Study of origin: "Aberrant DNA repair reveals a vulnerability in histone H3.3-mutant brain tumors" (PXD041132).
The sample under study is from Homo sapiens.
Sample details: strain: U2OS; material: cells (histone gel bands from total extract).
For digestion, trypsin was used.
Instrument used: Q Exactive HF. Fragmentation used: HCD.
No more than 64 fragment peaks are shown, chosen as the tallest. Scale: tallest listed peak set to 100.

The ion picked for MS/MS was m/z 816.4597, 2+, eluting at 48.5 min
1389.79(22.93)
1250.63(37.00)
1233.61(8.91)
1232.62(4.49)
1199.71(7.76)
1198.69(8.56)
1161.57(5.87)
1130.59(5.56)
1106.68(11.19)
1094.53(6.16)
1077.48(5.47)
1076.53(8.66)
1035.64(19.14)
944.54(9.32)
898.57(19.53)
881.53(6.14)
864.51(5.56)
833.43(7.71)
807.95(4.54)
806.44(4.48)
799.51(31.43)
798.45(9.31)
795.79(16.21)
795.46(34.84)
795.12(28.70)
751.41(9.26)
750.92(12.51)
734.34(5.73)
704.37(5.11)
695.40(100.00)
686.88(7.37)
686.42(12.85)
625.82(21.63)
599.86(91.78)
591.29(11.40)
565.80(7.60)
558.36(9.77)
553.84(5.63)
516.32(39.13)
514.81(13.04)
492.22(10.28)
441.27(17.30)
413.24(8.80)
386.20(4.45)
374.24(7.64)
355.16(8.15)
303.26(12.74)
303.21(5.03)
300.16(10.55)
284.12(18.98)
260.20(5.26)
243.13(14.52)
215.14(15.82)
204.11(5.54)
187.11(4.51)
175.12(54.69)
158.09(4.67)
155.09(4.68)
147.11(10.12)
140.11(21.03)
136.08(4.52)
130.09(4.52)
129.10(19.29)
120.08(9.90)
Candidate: IEPADAHVLQK(+56.03)NLK
Assignment confidence: fairly high, 90%
Mods: propionylation on K11
Calculated monoisotopic mass: 1630.9043 Da
Precursor error: +0.4 ppm
Intensity explained: 42%
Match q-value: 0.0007
Protein match: N-alpha-acetyltransferase 50 (NAA50, Q9GZZ1)
Taxon: Homo sapiens
Observed mass: 1630.905 Da
Residues the ladder does not order: I1-E2, P3-D5
Assignments:
695.40	y12(2+)
799.51	y6
1389.79	y12
898.57	y7
129.10	y1-18
1035.64	y8
284.12	internal PAD
215.14	a2
243.13	b2
686.42	y5
750.92	y13-18(2+)
591.29	internal PADAHV
1106.68	y9
492.22	internal PADAH
147.11	y1
558.36	y4
751.41	y13-17(2+)
355.16	internal PADA
833.43	b8
374.24	y3
686.88	y12-17(2+)
734.34	b7
553.84	y9(2+)
260.20	y2
807.95	parent-17(2+)
130.09	y1-17